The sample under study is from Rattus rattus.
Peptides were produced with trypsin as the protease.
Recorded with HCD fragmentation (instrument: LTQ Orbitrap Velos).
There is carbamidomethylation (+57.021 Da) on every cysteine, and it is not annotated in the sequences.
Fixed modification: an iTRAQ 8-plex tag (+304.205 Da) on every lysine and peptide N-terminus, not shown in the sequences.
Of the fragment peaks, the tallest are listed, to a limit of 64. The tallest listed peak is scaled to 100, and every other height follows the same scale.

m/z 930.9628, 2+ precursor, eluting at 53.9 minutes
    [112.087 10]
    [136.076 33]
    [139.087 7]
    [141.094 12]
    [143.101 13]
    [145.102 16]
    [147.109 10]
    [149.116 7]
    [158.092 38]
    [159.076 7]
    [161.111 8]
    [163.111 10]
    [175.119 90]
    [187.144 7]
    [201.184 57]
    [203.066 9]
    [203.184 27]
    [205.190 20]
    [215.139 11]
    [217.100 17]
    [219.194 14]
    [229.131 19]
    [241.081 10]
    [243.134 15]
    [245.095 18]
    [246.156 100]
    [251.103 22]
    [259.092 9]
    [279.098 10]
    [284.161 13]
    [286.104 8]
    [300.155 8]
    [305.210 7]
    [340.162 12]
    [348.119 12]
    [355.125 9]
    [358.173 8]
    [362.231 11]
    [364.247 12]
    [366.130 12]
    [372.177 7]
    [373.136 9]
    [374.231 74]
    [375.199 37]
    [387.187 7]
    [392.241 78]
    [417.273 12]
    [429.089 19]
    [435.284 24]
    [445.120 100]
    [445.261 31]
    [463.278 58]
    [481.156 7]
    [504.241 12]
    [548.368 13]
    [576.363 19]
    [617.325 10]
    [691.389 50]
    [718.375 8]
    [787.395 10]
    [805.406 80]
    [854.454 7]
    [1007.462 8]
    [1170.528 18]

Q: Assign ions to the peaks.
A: immonium R-NH3 112.087 | immonium Y 136.076 | y1-NH3 158.092 | y1 175.119 | TL-CO internal 187.144 | SD internal 203.066 | TL internal 215.139 | y2-NH3 229.131 | EE-H2O internal 241.081 | LE internal 243.134 | y2 246.156 | YS internal 251.103 | EE internal 259.092 | DY internal 279.098 | AID internal 300.155 | cleaved tag 305.210 | DYS-H2O internal 348.119 | y3-NH3 358.173 | a1 364.247 | DYS internal 366.130 | LEE internal 372.177 | y3 375.199 | b1 392.241 | a2 435.284 | b2 463.278 | DYSD internal 481.156 | y4 504.241 | a3 548.368 | b3 576.363 | y5 617.325 | b4 691.389 | y6 718.375 | y7-H2O 787.395 | y7 805.406 | b5 854.454 | y9 1007.462 | y10 1170.528

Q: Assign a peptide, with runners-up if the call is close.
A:
1. SAIDYSDSTLEEAR: 99%

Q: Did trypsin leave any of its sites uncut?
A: The peptide contains none.

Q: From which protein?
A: cysteine--tRNA ligase (Cars2, A0A8I5ZXZ9, Rattus norvegicus), residues 410 to 423 (other genes whose proteins hold it: 1).